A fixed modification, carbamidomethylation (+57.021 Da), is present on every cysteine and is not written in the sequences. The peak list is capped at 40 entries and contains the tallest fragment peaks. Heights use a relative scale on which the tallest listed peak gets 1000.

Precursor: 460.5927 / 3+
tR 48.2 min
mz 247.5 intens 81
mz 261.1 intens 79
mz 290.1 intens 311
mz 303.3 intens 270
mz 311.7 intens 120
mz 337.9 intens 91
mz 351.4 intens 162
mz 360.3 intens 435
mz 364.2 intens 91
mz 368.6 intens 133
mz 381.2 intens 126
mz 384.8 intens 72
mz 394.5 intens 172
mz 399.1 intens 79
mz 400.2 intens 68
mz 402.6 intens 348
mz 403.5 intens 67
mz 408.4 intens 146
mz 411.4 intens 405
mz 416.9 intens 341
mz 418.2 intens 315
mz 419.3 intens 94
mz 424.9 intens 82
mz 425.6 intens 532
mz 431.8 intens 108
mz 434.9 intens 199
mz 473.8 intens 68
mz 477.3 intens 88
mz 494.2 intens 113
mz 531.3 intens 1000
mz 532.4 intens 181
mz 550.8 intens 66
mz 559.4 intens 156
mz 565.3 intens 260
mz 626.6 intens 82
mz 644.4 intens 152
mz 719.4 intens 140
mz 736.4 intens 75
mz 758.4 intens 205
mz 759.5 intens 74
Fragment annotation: 290.1: y3 | 418.2: y4 | 531.3: y5 | 644.4: y6 | 758.4: y7 | 626.6: y11^2 | 381.2: b3 | 494.2: b4 | 311.7: b5^2 | 736.4: b6 | 368.6: b6^2 | 434.9: y8-18^2 | 477.3: b4-17 | 719.4: b6-17 | 364.2: b3-17 or b9^3 | 425.6: b7^2 or b11^3 | 419.3: y4 isotope | 532.4: y5 isotope | 759.5: y7 isotope
Peptide call: KDHIQNLLKPSS
Certainty: confident, 99%
Formula: C60H102N18O19; Precursor mass error: -0.4 ppm; Cleavages seen: 8 of 11; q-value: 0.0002; Species: Schizosaccharomyces pombe; Neutral mass: 1378.756 Da; Order taken from the database: D2-H3, P10-S12

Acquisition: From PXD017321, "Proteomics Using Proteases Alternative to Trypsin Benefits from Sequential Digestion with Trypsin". This one is from Schizosaccharomyces pombe OY26. Recorded for this sample: strain: oy26; material: whole cell lysate; extract: in-gel digest with GluC. Proteins were digested with Glu-C. Note that the data were acquired on LTQ Orbitrap Elite with CID fragmentation. Low-resolution MS/MS; allow 0.5 m/z on fragment masses.